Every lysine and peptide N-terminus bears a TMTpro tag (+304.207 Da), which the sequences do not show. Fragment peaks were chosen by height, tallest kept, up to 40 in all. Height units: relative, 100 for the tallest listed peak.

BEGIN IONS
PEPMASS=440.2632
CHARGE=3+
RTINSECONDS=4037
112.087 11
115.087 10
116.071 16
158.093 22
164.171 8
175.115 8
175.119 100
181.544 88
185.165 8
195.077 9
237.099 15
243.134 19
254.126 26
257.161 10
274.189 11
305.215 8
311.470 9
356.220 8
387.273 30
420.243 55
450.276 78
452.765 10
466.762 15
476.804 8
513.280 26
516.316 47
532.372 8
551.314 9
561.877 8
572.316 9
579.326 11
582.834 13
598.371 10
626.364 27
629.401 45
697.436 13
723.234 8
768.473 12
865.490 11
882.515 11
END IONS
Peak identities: y1+ +R = 175.12 | y2+ +V = 274.19 | y3+ +L = 387.27 | y4+ +E = 516.32 | y5+ +I = 629.40 | y7++ +NR = 450.28 | b1+ +D = 420.24 | b5++ = 466.76 | y1-NH3+ = 158.09 | y2-NH3+ = 257.16 | y6-NH3+ = 768.47 | y7-NH3+ = 882.52 | internal-IE = 243.13 | internal-IEL = 356.22 | internal-NRIE = 513.28 | imm. R-NH3 = 112.09 | intact tag = 305.22
Proposed sequence: DNRIELVR (very strong)
Modifications: only the fixed ones
Elemental formula: C50[13C]7H100N16[15N]2O17
Share of listed intensity explained: 60%
Bonds covered: 6 of 7
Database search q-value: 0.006
Protein: Cell adhesion molecule 2 (Cadm2, Q8BLQ9)
Species: Mus musculus

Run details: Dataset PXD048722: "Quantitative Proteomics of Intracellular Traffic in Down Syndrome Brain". The sample was sourced from Mus musculus. Sample details: strain: Ts65Dn x B6C3F1 offspring; material: cerebral cortex synaptic fraction; extract: Triton-insoluble synaptic fraction. Enzyme used for proteolysis: trypsin. Instrument: Orbitrap Fusion.